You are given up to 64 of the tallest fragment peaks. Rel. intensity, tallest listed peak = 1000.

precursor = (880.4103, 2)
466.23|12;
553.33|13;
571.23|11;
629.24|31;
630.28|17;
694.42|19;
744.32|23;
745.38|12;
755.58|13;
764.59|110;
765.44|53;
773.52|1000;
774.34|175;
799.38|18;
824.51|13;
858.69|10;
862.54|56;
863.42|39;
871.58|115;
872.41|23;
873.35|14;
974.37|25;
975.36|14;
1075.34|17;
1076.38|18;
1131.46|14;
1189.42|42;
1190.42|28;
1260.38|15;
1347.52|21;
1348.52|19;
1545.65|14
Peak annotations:
466.23: y3 +QYR
629.24: y4 +Y
744.32: y5 +D
974.37: y7 +TE
1189.42: y9 +NT
1347.52: y11 +SA
773.52: y13²⁺ +PT
571.23: b6
1131.46: b11
764.59: y13-H2O²⁺
871.58: parent-H2O²⁺
745.38: y5 iso1
975.36: y7 iso1
1190.42: y9 iso1
1348.52: y11 iso1
Peptide: LTPTSANTTEDYQYR
Conf.: high
Modified residues: none
Formula: C75H114N20O29
Error: -0.0 ppm
Matched intensity: 74%
Backbone bonds with an ion: 7 of 14
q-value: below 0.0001
Stretches of unproven order: L1-T2, P3-T4, S5-A6, N7-T8, T9-E10, Q13-R15

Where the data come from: Taxonomy: Magallana gigas. The sample: material: gill mitochondria; extract: phosphoprotein-enriched mitochondrial proteins. Proteolytic enzyme: trypsin. Fragment tolerance: 0.5 m/z.